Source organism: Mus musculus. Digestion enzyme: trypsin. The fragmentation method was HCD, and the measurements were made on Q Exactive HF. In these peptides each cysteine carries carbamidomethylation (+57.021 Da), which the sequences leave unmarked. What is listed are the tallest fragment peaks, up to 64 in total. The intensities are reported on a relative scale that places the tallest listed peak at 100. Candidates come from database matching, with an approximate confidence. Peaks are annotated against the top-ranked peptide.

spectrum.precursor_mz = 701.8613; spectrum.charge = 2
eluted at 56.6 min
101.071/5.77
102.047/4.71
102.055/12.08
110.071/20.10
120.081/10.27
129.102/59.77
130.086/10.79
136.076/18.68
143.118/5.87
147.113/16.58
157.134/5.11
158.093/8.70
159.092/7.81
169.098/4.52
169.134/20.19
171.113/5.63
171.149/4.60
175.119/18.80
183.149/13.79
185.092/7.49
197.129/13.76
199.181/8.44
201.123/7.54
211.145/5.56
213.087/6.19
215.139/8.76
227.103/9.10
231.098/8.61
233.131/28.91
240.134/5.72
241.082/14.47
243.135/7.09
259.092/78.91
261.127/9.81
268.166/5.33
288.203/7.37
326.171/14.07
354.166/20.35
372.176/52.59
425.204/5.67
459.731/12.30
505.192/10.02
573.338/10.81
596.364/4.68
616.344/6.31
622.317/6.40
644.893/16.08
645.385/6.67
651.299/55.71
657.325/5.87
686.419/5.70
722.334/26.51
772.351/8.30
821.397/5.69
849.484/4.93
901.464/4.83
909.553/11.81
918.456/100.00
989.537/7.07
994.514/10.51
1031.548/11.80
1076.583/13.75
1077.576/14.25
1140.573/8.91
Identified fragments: y1 at 147.113; y3 at 425.204; y5 at 651.299; y6 at 722.334; y7 at 821.397; y8 at 918.456; y8++ at 459.731; y9 at 1031.548; b2 at 259.092; b3 at 372.176; y1-H2O at 129.102; y1-NH3 at 130.086; b2-H2O at 241.082; b3-H2O at 354.166; a1 at 102.055; a2 at 231.098; int(VA-CO) at 143.118; int(AP) at 169.098; int(PV-CO) at 169.134; int(VA) at 171.113; int(IP-CO) at 183.149; int(PV) at 197.129; int(IP) at 211.145; int(EI-CO) at 215.139; int(PE) at 227.103; int(EI) at 243.135; int(PVA) at 268.166; int(PEYD) at 505.192; int(PVAPEY) at 657.325; imm(Y) at 136.076
Proposed sequence: EEIIPVAPEYDK, 0.99
Modified residues: none; Elemental formula: C64H99N13O22; Theoretical neutral mass: 1401.7028 Da; Cleavages seen: 8 of 11; Source protein: Medium-chain specific acyl-CoA dehydrogenase, mitochondrial (Acadm, P45952); Protein positions: 58-69; Protein's organism: Mus musculus; Measured neutral mass: 1401.708 Da